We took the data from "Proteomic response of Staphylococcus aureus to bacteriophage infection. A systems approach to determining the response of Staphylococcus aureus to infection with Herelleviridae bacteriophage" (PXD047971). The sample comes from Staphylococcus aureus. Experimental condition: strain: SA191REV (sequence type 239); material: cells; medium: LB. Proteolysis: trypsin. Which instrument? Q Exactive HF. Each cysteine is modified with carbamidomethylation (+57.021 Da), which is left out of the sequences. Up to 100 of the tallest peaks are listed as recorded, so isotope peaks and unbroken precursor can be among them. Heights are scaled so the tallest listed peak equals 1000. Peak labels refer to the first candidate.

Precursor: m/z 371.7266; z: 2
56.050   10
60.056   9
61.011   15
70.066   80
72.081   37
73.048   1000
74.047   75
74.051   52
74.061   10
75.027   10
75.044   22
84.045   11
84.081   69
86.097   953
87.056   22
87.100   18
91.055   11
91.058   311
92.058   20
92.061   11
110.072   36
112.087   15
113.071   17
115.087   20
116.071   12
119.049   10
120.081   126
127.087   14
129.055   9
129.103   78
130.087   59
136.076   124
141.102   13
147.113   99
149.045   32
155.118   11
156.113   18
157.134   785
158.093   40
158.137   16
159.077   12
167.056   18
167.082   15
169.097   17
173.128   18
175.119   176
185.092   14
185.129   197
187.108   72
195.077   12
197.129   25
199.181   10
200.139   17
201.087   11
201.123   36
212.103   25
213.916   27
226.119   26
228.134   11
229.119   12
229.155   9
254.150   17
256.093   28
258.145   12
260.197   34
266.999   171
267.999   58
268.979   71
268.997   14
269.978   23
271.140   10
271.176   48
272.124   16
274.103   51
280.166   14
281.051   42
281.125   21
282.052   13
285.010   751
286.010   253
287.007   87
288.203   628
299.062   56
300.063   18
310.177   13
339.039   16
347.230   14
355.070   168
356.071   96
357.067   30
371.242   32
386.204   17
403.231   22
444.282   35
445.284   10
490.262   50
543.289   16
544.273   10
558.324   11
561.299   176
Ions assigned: [(147.113, "y_1"), (260.197, "y_2"), (347.230, "y_3"), (444.282, "y_4"), (558.324, "y_5"), (185.129, "b_2"), (129.103, "y_1-H2O"), (130.087, "y_1-NH3"), (157.134, "a_2"), (271.176, "a_3"), (70.066, "Imm-P"), (84.081, "Imm-K-NH3"), (86.097, "Imm-L/I"), (87.056, "Imm-N"), (87.100, "Imm-L/I isotope"), (158.137, "a_2 isotope"), (445.284, "y_4 isotope")]
Candidate peptides:
- ALNPSLK, 95%
Calculated mass: 741.4385 Da
Matched intensity: 31%
Precursor neutral mass: 741.439 Da
Order taken from the database: A1-L2